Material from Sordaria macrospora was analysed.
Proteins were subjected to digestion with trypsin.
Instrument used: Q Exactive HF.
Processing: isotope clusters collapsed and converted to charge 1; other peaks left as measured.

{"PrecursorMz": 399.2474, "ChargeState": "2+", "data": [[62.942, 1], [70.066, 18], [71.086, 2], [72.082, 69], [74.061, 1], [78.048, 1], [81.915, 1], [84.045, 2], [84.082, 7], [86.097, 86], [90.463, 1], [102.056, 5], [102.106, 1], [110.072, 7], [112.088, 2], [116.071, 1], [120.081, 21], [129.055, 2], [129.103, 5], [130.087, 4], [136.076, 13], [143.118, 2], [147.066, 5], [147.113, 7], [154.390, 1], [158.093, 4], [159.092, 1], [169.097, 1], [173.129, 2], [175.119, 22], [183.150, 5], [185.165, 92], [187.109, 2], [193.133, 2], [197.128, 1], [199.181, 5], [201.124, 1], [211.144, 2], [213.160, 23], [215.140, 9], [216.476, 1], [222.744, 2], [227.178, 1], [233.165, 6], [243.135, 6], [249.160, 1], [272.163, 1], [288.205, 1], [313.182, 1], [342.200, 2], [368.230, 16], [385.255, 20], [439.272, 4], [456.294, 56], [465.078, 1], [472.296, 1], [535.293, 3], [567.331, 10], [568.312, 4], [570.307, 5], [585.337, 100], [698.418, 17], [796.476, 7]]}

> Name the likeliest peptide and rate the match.
#1 VLEAPIR	0.99

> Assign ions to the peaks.
y1: 175.119
y2: 288.205
y3: 385.255
y4: 456.294
y5: 585.337
y6: 698.418
b2: 213.160
b3: 342.200
y1-NH3: 158.093
y3-NH3: 368.230
y4-NH3: 439.272
y5-H2O: 567.331
y5-NH3: 568.312
a2: 185.165
int AP: 169.097
int PI-CO: 183.150
int PI: 211.144
int LE-CO: 215.140
int LE: 243.135
Imm-P: 70.066
Imm-V: 72.082
Imm-E-H2O: 84.045
Imm-L/I: 86.097
Imm-E: 102.056
Imm-R-NH3: 112.088

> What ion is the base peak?
The ion at m/z 585.337 is y5, corresponding to the last 5 residues (EAPIR), charge 1+.

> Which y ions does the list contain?
y1, y2, y3, y4, y5 and y6.